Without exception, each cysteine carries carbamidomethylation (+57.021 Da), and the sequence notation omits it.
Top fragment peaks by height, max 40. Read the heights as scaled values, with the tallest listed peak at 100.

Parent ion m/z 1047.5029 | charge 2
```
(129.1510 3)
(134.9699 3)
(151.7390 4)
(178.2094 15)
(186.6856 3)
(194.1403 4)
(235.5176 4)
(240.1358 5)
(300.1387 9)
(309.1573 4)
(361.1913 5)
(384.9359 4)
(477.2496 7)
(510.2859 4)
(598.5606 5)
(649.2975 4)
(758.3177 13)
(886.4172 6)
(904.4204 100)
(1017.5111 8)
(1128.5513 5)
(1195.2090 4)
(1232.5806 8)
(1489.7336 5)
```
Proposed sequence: MPAASFGSISQLPGTGDCGIK
Reliability: 0.90
Competing matches: none
Modified residues: only the fixed ones | Share of listed intensity explained: 62% | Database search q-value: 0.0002 | Protein: poly(A)-specific ribonuclease (LOC113508331, A0A7E5X3Y1)
Peak assignments: int PAA 240.1358, b3 300.1387, y4 477.2496, y6 649.2975, y9-H2O 886.4172, y9 904.4204, y10 1017.5111, y15 1489.7336

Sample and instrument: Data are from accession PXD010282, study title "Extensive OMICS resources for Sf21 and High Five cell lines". Species in the dataset: Spodoptera frugiperda and Trichoplusia ni. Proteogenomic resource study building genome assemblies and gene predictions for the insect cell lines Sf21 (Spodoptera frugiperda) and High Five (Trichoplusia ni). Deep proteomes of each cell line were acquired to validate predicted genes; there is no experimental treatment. Sample conditions: strain: High Five; material: cells; extract: tryptic peptides, high pH reversed-phase prefractionated; method: MaxQuant Andromeda peak list, HCD FTMS. Digestion was done with trypsin. Fragment peaks have been charge-reduced to 1+ wherever their charge could be determined.